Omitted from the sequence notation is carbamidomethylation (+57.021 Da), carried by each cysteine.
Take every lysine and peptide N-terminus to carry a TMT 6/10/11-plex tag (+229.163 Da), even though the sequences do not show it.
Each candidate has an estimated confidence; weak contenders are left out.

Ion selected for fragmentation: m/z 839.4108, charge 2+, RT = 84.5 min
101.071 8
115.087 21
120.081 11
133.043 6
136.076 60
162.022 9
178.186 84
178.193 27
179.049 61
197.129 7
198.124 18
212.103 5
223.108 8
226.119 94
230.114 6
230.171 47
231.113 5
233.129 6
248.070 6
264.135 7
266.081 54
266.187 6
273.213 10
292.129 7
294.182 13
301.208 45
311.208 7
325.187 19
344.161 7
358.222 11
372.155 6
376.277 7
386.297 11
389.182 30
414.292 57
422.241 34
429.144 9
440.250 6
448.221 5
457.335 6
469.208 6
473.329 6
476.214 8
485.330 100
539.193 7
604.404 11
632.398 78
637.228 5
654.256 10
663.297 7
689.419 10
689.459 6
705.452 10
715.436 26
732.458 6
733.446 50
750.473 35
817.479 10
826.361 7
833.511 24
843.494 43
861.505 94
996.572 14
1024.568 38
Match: AIAFTQYPQYSC - confident
Chemical formula: C74[13C]4H113N16[15N]O22S
Calculated mass: 1676.8071 Da
Intensity explained: 74%
From protein: Ferrochelatase, mitochondrial (FECH, P22830)
Protein positions: 185-196
Observed mass: 1676.807 Da
Ion assignments: 101.071 imm(Q) | 120.081 imm(F) | 133.043 imm(C(cam)) | 136.076 imm(Y) | 179.049 y1 | 198.124 internal PQ-28 | 212.103 internal TQ-18 | 226.119 internal PQ | 230.114 internal TQ | 230.171 cleaved tag | 248.070 y2-18 | 264.135 internal QY-28 | 266.081 y2 | 273.213 a1 | 292.129 internal QY | 301.208 b1 | 386.297 a2 | 389.182 internal QYP | 414.292 b2 | 429.144 y3 | 448.221 internal AFTQ | 457.335 a3 | 476.214 internal PQYS | 485.330 b3 | 539.193 y4-18 | 604.404 a4 | 632.398 b4 | 637.228 y5-17 | 654.256 y5 | 705.452 a5 | 715.436 b5-18 | 733.446 b5 | 833.511 a6 | 843.494 b6-18 | 861.505 b6 | 996.572 a7 | 1024.568 b7

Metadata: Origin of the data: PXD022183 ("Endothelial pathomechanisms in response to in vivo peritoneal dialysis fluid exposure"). The analysed material came from Homo sapiens. Cleaved with trypsin. Acquisition: HCD on Q Exactive.